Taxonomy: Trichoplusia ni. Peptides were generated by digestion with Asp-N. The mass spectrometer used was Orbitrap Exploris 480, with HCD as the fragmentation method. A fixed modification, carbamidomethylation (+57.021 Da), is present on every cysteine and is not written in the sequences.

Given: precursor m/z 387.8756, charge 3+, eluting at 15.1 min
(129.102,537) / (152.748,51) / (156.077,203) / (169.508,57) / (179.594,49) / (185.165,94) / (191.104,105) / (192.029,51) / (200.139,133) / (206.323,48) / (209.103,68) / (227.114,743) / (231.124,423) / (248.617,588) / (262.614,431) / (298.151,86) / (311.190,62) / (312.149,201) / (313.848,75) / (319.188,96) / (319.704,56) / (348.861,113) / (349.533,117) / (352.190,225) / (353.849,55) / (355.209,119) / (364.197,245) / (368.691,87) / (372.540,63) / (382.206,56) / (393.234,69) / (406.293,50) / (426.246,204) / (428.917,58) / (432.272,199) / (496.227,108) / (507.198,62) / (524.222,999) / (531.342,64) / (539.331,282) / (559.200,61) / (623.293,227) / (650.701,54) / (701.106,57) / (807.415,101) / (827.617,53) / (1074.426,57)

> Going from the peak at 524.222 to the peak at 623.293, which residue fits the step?
Gap 99.071: valine (V), residue mass 99.068.

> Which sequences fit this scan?
DDRHVLAKHA (99%)

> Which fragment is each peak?
200.14 [int. AK], 209.10 [y2-H2O], 227.11 [y2], 262.61 [b4++], 311.19 [y6-NH3++], 312.15 [b5++], 319.70 [y6++], 349.53 [y9+++], 355.21 [y3], 368.69 [b6++], 393.23 [int. RHV], 426.25 [y4], 496.23 [a4], 507.20 [b4-NH3], 524.22 [b4], 539.33 [y5], 623.29 [b5], 807.42 [b7]